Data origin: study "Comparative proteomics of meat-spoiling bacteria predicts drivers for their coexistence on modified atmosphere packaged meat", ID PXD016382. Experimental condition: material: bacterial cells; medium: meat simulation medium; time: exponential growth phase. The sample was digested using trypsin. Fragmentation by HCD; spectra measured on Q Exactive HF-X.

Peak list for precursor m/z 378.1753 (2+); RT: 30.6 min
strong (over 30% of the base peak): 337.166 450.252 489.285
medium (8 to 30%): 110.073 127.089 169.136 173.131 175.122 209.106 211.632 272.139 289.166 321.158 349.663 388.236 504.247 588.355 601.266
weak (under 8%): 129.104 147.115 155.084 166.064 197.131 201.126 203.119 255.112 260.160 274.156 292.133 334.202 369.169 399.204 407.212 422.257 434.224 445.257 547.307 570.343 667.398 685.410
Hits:
1) GPSDHDK (confidence 50%)
Peak assignments: immonium H 110.073 | a(2) 127.089 | y(1)-18 129.104 | y(1) 147.115 | b(2) 155.084 | y(5)-18^2+ 292.133 | y(6)^2+ 349.663 | prec-18^2+ 369.169 | y(3) 399.204 | y(5) 601.266